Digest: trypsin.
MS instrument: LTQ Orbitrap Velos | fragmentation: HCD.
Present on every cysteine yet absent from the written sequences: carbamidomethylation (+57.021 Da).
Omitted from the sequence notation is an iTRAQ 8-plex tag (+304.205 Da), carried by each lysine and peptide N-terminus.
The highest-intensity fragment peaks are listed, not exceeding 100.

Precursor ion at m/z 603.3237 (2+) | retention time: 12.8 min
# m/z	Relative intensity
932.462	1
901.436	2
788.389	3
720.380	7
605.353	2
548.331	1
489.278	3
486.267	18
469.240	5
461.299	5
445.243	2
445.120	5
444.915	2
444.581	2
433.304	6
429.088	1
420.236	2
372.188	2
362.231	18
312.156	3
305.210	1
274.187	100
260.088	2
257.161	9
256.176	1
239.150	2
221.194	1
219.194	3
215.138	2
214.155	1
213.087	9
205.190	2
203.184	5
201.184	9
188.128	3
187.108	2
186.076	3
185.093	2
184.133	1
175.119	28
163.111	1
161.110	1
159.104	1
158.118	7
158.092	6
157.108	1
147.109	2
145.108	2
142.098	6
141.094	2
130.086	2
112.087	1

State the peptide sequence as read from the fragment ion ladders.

The precursor appears at m/z 603.3237 with charge 2+; its neutral mass is 1204.633 Da.

Here is the y series, read from the C-terminus and starting from water plus a proton (19.018):
y1 175.119: +156.101 = R
y2 274.187: +99.068 = V
y4 486.267: +212.080 = perhaps D + P (order unknown)
Subtracting the last y ion from MH+: 719.37 = a gap that this step does not resolve

b series, N-terminal end first, starting from the mass of a proton (1.007):
b1 362.231: +361.224 = G with the terminal +304.21
b2 461.299: +99.068 = V
b3 548.331: +87.032 = S
b4 605.353: +57.022 = G
b5 720.380: +115.027 = D
b7 932.462: +212.082 = perhaps D + P (order unknown)
MH+ - H2O - last b ion: 255.17 = perhaps R + V (order unknown)

What the steps support is GVSGD[gap 212.082]VR; they leave the rest open.

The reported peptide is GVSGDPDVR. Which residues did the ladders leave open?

212.082 = PD (calculated 212.080)
Calculated mass 1204.635 Da; observed 1204.633 Da.

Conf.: high, 99%
Fragment annotation: 175.119 = y_1, 274.187 = y_2, 486.267 = y_4, 362.231 = b_1, 461.299 = b_2, 548.331 = b_3, 605.353 = b_4, 720.380 = b_5, 932.462 = b_7, 157.108 = y_1-H2O, 158.092 = y_1-NH3, 256.176 = y_2-H2O, 257.161 = y_2-NH3, 372.188 = y_3-NH3, 469.240 = y_4-NH3, 433.304 = a_2, 185.093 = int DP-CO, 187.108 = int VS, 213.087 = int DP, 260.088 = int SGD, 312.156 = int PDV, 112.087 = R-NH3 immonium, 305.210 = whole tag